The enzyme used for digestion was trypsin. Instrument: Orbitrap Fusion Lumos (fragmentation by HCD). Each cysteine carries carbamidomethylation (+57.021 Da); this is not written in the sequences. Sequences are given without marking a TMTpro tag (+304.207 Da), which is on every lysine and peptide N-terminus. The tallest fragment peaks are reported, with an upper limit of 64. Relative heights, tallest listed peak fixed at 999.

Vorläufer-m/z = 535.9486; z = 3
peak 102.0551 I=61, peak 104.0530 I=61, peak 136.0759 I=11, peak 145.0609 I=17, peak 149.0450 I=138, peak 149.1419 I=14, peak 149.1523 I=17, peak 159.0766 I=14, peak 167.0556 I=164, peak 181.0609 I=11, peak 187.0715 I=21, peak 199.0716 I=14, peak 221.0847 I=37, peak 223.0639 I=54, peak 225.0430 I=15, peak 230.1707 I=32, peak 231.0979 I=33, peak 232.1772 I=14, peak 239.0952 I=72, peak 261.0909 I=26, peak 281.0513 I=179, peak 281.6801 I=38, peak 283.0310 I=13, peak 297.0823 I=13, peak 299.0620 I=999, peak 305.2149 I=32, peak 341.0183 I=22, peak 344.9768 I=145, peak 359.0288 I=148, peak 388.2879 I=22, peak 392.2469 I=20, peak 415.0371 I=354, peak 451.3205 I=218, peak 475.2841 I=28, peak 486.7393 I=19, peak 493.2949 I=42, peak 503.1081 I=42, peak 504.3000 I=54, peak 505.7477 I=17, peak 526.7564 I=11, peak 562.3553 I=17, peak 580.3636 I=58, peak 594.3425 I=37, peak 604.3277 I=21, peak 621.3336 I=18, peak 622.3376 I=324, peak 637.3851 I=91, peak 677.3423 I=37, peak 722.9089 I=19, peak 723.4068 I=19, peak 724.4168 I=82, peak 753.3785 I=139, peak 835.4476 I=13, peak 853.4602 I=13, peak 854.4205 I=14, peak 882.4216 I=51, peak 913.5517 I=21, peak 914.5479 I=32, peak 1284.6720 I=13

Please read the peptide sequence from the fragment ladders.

Neutral mass 1604.824 Da (precursor m/z 535.9486, 3+).

Take water plus a proton (19.018) as the start and read the y series from the C-terminus:
y1 451.3205: +432.3027 = K(+304.21)
y2 580.3636: +129.0431 = E
y3 637.3851: +57.0215 = G
y4 724.4168: +87.0317 = S
y5 853.4602: +129.0434 = E
Subtracting the last y ion from MH+: 752.37 = an unresolved gap

Here is the b series, read from the N-terminus and starting from a proton (1.007):
b1 392.2469: +391.2396 = S with the terminal +304.21
b2 493.2949: +101.0480 = T
b3 622.3376: +129.0427 = E
b4 753.3785: +131.0409 = M
b5 882.4216: +129.0431 = E

Matched peptide: STEMESGEK. Calculated mass: 1604.821 Da.

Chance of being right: 0.99
Annotated peaks:
y1: 451.3205
y2: 580.3636
y3: 637.3851
y4: 724.4168
y5: 853.4602
b1: 392.2469
b2: 493.2949
b3: 622.3376
b4: 753.3785
b5: 882.4216
y2-18: 562.3553
y2-18^2+: 281.6801
y5-18: 835.4476
b2-18: 475.2841
b3-18: 604.3277
a3: 594.3425
a5: 854.4205
immonium E: 102.0551
immonium M: 104.0530
cleaved tag: 305.2149